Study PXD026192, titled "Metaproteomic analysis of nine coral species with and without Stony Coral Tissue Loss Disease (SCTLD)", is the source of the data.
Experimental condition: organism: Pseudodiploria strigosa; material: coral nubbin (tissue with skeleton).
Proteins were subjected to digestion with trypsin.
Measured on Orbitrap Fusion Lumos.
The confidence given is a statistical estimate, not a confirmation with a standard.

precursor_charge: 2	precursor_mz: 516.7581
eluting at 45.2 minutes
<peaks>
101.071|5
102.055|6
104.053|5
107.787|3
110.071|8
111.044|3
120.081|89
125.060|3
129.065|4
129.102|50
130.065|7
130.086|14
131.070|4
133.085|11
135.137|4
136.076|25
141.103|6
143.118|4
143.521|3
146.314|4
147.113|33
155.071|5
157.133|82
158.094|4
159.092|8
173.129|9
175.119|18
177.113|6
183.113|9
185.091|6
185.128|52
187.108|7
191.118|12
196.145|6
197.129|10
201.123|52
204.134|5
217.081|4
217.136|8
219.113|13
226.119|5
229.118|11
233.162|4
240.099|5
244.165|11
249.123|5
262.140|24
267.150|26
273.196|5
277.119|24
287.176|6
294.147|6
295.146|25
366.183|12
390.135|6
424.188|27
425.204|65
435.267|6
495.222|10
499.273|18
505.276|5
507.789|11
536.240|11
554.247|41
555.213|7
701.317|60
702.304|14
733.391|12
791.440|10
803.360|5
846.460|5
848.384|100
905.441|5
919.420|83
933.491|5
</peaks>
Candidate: IAFFEYDK
Estimated confidence: confident, 99%
PTMs: none
Formula: C51H69N9O14
Calculated mass: 1031.4964 Da
Intensity explained: 70%
Cleavages seen: 7 of 7
Neutral mass: 1031.502 Da
Residues the ladder does not order: none
Fragment ions: Imm-E 102.06, Imm-F 120.08, y1-H2O 129.10, y1-NH3 130.09, Imm-Y 136.08, y1 147.11, a2 157.13, b2 185.13, int. AF-CO 191.12, int. AF 219.11, int. FE-CO 249.12, y2 262.14, int. FF-CO 267.15, int. FE 277.12, int. FF 295.15, int. AFF 366.18, int. FFE 424.19, y3 425.20, int. AFFE 495.22, y4-H2O 536.24, y4 554.25, int. FEYD 555.21, y5 701.32, y6 848.38, y7 919.42